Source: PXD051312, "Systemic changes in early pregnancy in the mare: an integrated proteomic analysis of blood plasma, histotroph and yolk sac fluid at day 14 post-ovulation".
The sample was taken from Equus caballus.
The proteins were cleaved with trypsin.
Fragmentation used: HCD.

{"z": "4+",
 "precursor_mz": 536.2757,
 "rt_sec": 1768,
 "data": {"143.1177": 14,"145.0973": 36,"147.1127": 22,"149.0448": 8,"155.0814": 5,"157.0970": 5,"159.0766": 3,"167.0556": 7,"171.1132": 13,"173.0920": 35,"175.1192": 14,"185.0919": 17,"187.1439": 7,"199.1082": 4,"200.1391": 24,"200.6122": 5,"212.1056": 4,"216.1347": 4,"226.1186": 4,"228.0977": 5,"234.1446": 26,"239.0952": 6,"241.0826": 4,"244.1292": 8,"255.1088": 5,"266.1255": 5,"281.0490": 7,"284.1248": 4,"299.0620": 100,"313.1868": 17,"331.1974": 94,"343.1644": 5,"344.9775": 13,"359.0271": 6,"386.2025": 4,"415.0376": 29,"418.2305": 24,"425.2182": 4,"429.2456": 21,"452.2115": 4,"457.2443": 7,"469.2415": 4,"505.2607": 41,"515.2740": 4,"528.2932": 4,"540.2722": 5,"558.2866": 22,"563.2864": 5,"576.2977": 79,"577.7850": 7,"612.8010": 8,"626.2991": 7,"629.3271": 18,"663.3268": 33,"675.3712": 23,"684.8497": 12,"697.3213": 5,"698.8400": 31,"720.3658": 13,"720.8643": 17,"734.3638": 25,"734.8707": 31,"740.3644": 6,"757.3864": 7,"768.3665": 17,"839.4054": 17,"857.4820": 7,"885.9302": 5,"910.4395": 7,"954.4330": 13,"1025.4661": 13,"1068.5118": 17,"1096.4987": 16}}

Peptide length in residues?
23 amino acid residues.

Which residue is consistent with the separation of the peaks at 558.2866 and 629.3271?
The gap is 71.0405, which matches alanine (A), residue mass 71.0371.

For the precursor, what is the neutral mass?
The m/z less the proton mass (1.00728), all multiplied by 4, is 2141.074 Da.

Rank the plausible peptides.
{"TAAKGEAAGERPGEAAVASSPSK": 0.99}

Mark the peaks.
143.12 int(AV-CO)
145.10 a_2
147.11 y_1
155.08 b_2-H2O
157.10 y_3-H2O 2+
159.08 int(AS)
171.11 int(AV)
173.09 b_2
185.09 int(SP)
200.14 int(AK)
200.61 y_4-H2O 2+
216.13 a_3
226.12 b_3-H2O
234.14 y_2
244.13 b_3
284.12 int(PGE)
313.19 y_3-H2O
331.20 y_3
386.20 int(AKGE)
418.23 y_4
429.25 b_5
505.26 y_5
540.27 b_6-H2O
558.29 b_6
576.30 y_6
629.33 b_7
663.33 b_14 2+
675.37 y_7
698.84 b_15 2+
734.36 b_16 2+
734.87 b_16 2+ M+1
740.36 b_9-NH3
757.39 b_9
885.93 y_19 2+